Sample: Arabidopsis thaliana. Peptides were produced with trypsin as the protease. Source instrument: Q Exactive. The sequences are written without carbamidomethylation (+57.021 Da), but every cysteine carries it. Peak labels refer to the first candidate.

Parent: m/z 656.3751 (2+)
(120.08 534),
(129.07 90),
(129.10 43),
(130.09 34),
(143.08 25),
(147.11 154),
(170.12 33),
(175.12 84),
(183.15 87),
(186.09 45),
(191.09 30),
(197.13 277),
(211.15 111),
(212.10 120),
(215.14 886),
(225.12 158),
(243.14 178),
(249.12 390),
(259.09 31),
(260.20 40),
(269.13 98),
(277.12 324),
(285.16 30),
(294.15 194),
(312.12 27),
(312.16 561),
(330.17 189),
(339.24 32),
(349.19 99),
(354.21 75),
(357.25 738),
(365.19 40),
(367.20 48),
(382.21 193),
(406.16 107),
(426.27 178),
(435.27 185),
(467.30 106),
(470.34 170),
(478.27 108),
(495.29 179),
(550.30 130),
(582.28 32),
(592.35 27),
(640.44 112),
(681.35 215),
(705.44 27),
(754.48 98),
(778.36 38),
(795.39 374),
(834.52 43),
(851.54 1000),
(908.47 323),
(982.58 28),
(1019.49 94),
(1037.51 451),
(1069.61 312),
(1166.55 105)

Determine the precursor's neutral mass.
A neutral mass of 1310.736 Da follows from (m/z − 1.00728) × 2.

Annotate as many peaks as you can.
y1-H2O	129.10
y1-NH3	130.09
y1	147.11
int(LP-CO)	183.15
int(LP)	211.15
int(PN)	212.10
a2	215.14
b2-H2O	225.12
b2	243.14
y2	260.20
int(PNG)	269.13
int(NGL)	285.16
b3-H2O	312.16
b3	330.17
y3-H2O	339.24
y3	357.25
int(PNGL)	382.21
y8++	426.27
y4	470.34
int(PNGLL)	495.29
int(PNGLLP)	592.35
y6	640.44
y7	754.48
y8-NH3	834.52
y8	851.54
y9	982.58
y10	1069.61

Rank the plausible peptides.
- EISMPNGLLPLK (99%)

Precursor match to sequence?
The calculated m/z comes out at 656.3707, for an error of +6.7 ppm.

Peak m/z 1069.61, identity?
For m/z 1069.61, the assignment is y10: the last 10 residues (SMPNGLLPLK), charge 1+.

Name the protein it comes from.
(thale cress) hypothetical protein (AT9943_LOCUS759, A0A5S9TFP6), residues 31 to 42; it is shared, with other genes numbering 2.

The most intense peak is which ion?
Peak at m/z 851.54, assigned y8: the last 8 residues (PNGLLPLK), charge 1+.